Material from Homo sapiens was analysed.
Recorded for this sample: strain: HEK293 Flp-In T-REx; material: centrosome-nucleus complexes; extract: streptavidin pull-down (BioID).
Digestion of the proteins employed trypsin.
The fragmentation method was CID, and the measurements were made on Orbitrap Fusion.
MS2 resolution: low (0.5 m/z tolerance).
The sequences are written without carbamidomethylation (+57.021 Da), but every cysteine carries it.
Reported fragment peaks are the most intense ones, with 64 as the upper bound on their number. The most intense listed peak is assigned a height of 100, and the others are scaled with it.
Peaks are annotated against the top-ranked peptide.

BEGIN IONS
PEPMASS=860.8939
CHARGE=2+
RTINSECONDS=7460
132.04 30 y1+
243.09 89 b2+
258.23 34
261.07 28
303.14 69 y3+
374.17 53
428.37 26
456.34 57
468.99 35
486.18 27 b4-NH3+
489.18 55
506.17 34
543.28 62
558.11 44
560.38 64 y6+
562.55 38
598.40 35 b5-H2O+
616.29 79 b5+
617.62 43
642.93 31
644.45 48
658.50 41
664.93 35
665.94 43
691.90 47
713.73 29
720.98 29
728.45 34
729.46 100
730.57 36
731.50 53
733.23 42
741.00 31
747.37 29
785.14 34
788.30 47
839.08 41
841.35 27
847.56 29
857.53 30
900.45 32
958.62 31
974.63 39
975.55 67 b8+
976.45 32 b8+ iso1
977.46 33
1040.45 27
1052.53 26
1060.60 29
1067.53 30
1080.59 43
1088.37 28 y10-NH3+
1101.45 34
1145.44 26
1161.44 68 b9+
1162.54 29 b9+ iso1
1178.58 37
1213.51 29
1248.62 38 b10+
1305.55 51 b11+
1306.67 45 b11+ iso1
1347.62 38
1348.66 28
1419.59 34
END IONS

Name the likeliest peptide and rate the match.
NQPYIDDEWSGLNGL, secure

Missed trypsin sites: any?
Zero.

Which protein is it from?
Protein LYRIC (MTDH, Q86UE4), residues 371 to 385.

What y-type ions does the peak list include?
y1, y3 and y6.